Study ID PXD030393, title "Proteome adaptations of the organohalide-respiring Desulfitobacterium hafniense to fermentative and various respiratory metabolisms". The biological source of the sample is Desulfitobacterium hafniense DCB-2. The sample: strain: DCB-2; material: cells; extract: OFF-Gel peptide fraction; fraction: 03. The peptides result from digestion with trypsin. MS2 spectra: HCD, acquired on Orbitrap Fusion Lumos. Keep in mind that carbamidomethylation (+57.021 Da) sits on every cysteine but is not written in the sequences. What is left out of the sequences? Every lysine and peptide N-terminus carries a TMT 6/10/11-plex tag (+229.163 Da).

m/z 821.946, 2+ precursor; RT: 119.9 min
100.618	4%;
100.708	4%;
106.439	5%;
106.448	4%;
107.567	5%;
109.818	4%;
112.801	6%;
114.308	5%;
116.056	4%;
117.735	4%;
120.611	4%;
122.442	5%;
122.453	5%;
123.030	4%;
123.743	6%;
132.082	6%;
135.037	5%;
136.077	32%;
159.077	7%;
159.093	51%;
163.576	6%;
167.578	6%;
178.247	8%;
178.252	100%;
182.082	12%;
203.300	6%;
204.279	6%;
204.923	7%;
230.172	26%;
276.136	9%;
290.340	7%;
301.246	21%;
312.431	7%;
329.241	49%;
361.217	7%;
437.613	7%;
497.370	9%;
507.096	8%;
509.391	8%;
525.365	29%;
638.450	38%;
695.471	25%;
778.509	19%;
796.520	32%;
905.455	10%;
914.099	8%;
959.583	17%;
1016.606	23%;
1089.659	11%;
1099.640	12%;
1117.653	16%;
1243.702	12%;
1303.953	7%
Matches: {"VPVLGTYGTWSAY": "confident, 99%"}
Formula: C76[13C]4H116N15[15N]O21
Matched intensity: 58%
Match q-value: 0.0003
Measured neutral mass: 1641.877 Da
Cleavage: one end was not made by the enzyme
Matched peaks: imm(Y) 136.077, int GT 159.077, imm(W) 159.093, y1 182.082, intact tag 230.172, a1 301.246, b1 329.241, a3 497.370, b3 525.365, b4 638.450, b5 695.471, b6-18 778.509, b6 796.520, b7 959.583, b8 1016.606, a9 1089.659, b9-18 1099.640, b9 1117.653